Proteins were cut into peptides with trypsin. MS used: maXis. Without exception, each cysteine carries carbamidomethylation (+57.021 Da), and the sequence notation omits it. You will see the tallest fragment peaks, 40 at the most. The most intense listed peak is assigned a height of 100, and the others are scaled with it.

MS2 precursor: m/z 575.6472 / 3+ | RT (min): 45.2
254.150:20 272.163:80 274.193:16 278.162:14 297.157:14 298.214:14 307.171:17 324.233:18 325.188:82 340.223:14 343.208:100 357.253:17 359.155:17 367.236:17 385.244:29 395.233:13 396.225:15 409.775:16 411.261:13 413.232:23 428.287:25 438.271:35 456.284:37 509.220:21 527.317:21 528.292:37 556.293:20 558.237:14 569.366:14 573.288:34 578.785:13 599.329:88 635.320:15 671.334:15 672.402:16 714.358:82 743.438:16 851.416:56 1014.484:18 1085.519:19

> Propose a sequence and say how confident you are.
{"ALSALLAAYHDAGQPAR": 0.99}

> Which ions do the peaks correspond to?
- 343.208: y3
- 528.292: y5
- 599.329: y6
- 714.358: y7
- 851.416: y8
- 1014.484: y9
- 1085.519: y10
- 578.785: y11++
- 635.320: y12++
- 272.163: b3
- 456.284: b5
- 569.366: b6
- 254.150: b3-H2O
- 325.188: b4-H2O
- 438.271: b5-H2O
- 428.287: a5
- 297.157: internal-QPA
- 298.214: internal-ALL
- 385.244: internal-LSAL

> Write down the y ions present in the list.
y3, y5, y6, y7, y8, y9, y10, y11 and y12.

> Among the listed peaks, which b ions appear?
b3, b5 and b6.